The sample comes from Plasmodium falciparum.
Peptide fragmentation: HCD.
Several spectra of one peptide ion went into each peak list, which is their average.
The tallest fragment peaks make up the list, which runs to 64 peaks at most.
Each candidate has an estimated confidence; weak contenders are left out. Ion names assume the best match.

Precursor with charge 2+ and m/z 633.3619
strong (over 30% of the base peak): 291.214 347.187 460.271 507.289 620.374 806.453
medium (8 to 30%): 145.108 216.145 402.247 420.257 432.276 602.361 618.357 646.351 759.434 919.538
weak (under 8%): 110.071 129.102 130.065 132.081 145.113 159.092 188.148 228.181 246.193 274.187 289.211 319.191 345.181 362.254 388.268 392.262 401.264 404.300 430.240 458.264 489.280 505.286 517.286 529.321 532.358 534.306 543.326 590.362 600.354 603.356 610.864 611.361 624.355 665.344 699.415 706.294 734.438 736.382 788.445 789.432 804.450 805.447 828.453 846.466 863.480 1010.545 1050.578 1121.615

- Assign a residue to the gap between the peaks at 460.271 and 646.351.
  Difference 186.080, in line with tryptophan (W) (residue mass 186.079).

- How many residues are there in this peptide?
  Residue count: 8.

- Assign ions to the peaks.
  291.214 (y1), 420.257 (y2), 507.289 (y3), 620.374 (y4), 806.453 (y5), 919.538 (y6), 1050.578 (y7), 216.145 (b1), 347.187 (b2), 460.271 (b3), 646.351 (b4), 759.434 (b5), 846.466 (b6), 274.187 (y1-NH3), 402.247 (y2-H2O), 489.280 (y3-H2O), 602.361 (y4-H2O), 788.445 (y5-H2O), 789.432 (y5-NH3), 828.453 (b6-H2O), 319.191 (a2), 432.276 (a3), 618.357 (a4), 624.355 (p-H2O++), 159.092 (W immonium), 145.108 (intact tag), 603.356 (y4-H2O M+1)

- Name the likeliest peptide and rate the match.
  {"[iTRAQ4plex]-AMLWLSEK[iTRAQ4plex]": 0.99}

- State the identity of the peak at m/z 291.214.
  Assignment for m/z 291.214: y1, i.e. the last residue (K), charge 1+.

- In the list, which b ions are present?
  b1, b2, b3, b4, b5 and b6.

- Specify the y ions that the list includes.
  y1, y2, y3, y4, y5, y6 and y7.